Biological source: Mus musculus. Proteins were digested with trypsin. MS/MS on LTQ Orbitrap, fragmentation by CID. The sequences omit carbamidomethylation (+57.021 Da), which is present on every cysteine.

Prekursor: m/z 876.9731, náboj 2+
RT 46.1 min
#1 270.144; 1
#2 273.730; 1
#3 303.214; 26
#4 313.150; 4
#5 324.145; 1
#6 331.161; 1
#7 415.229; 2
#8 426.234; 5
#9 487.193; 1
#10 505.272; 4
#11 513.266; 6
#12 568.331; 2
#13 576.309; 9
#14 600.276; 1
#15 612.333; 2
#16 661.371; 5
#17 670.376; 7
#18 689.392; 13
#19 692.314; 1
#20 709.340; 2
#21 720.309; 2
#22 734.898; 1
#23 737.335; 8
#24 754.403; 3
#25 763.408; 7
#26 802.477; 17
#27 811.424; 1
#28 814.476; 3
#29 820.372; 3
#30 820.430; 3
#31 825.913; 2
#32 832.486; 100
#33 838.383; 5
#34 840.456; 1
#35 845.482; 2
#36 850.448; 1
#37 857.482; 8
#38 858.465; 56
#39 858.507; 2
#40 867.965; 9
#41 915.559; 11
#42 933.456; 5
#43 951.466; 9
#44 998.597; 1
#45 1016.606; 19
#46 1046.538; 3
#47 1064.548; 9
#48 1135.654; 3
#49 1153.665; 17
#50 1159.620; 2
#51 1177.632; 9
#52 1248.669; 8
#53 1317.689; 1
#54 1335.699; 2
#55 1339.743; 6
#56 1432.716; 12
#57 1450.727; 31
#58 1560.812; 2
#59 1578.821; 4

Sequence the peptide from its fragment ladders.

The neutral mass of the precursor (m/z 876.9731, 2+) is 1751.932 Da.

y series, C-terminal end first, starting from the mass of water plus a proton (19.018):
y2 303.214: +284.196 = a gap, perhaps K + R
y4 505.272: +202.058 = a gap, perhaps A + M, or D + S
y5 576.309: +71.037 = A
y6 689.392: +113.083 = L/I
y7 802.477: +113.085 = L/I
y8 915.559: +113.082 = L/I
y9 1016.606: +101.047 = T
y10 1153.665: +137.059 = H
y11 1339.743: +186.078 = W
Interval from the last y ion to the full peptide (MH+): 413.20 = a gap, left open

b series (read from the N-terminus; start 1.007, a proton):
b(n) 600.276: +599.269 = a gap, left open
b(n) 737.335: +137.059 = H
b(n) 838.383: +101.048 = T
b(n) 951.466: +113.083 = L/I
b(n) 1064.548: +113.082 = L/I
b(n) 1177.632: +113.084 = L/I
b(n) 1248.669: +71.037 = A
b(n) 1335.699: +87.030 = S
b(n) 1450.727: +115.028 = D
b(n) 1578.821: +128.094 = K
Between the last b ion and the whole peptide (MH+ - H2O): 156.11 = R

Together the steps give [413.20 Da]WHTLLLASDKR, with each open stretch written as its mass. Any L could be I.

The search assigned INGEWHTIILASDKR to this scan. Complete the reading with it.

INGE accounts for the 413.20 gap (calc. 413.191).
The peptide's calculated mass is 1751.932 Da.

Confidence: 0.99
Peaks accounted for: 303.214: y2, 505.272: y4, 576.309: y5, 689.392: y6, 802.477: y7, 915.559: y8, 1016.606: y9, 1153.665: y10, 1339.743: y11, 670.376: y11^2, 734.898: y12^2, 763.408: y13^2, 820.430: y14^2, 600.276: b5, 737.335: b6, 838.383: b7, 951.466: b8, 1064.548: b9, 1177.632: b10, 1248.669: b11, 1335.699: b12, 1450.727: b13, 1578.821: b14, 998.597: y9-H2O, 1135.654: y10-H2O, 568.331: y10-H2O^2, 661.371: y11-H2O^2, 754.403: y13-H2O^2, 811.424: y14-H2O^2, 720.309: b6-NH3, 820.372: b7-H2O, 933.456: b8-H2O, 1046.538: b9-H2O, 1159.620: b10-H2O, 1317.689: b12-H2O, 1432.716: b13-H2O, 1560.812: b14-H2O, 709.340: a6, 867.965: precursor-H2O^2, 313.150: internal-SDK-H2O, 324.145: internal-WH, 331.161: internal-SDK, 487.193: internal-NGEW